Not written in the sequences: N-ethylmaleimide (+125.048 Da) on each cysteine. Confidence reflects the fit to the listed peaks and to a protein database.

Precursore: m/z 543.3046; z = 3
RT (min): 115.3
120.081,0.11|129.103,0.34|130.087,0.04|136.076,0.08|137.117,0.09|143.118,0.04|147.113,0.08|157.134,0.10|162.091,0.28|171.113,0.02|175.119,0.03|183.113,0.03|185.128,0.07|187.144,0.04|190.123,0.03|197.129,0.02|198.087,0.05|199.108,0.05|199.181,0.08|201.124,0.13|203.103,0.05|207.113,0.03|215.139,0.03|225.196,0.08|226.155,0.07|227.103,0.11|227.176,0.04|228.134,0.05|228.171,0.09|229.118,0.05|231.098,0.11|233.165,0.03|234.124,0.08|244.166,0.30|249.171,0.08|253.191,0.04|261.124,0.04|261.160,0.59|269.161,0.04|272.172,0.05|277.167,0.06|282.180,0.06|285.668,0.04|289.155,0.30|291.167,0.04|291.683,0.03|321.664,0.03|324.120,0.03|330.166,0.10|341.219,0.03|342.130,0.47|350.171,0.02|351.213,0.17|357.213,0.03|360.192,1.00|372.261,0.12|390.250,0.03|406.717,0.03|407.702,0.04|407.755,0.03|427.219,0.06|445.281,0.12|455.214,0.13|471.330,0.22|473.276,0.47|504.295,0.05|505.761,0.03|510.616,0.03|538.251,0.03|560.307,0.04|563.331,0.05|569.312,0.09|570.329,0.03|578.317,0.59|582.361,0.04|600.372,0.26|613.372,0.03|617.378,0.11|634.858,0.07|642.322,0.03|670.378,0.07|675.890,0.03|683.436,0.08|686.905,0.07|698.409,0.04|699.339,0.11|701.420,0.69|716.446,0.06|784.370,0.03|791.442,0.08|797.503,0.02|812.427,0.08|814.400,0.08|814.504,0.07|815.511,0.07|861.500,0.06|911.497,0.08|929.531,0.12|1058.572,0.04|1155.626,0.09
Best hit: (+26.02)-VYALPEDITEVKPK
Match probability: 0.90
Error: +3.1 ppm | Intensity explained: 74% | Backbone bonds with an ion: 12 of 13 | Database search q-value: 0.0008
Peak annotations: 129.103 -> y1-18, 130.087 -> y1-17, 136.076 -> imm Y, 147.113 -> y1, 157.134 -> internal-AL-28, 185.128 -> internal-AL, 187.144 -> internal-IT-28, 197.129 -> internal-IT-18, 199.108 -> internal-PE-28, 201.124 -> internal-DI-28, 203.103 -> internal-TE-28, 215.139 -> internal-IT, 226.155 -> y2-18, 227.103 -> internal-PE, 228.171 -> internal-VK, 229.118 -> internal-DI, 231.098 -> internal-TE, 244.166 -> y2, 261.160 -> a2, 282.180 -> internal-ALP, 289.155 -> b2, 291.683 -> y5-18^2, 324.120 -> internal-PED-18, 330.166 -> internal-DIT, 342.130 -> internal-PED, 351.213 -> y6^2, 357.213 -> internal-EVK, 360.192 -> b3, 372.261 -> y3, 407.755 -> y7^2, 445.281 -> a4, 455.214 -> internal-LPED, 471.330 -> y4, 473.276 -> b4, 569.312 -> y10-18^2, 570.329 -> b5, 578.317 -> y10^2, 582.361 -> y5-18, 600.372 -> y5, 634.858 -> y11^2, 670.378 -> y12^2, 701.420 -> y6, 814.400 -> b7, 814.504 -> y7, 815.511 -> y7 iso1, 929.531 -> y8, 1058.572 -> y9, 1155.626 -> y10

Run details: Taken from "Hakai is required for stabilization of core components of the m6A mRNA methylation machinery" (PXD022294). Sample organism: Drosophila melanogaster. Sample details: strain: S2R+; material: cells; silac mix: Hakai knockdown (heavy) vs lacZ control knockdown (light), forward. Digested with trypsin. The instrument was Q Exactive Plus, and the fragmentation method was HCD.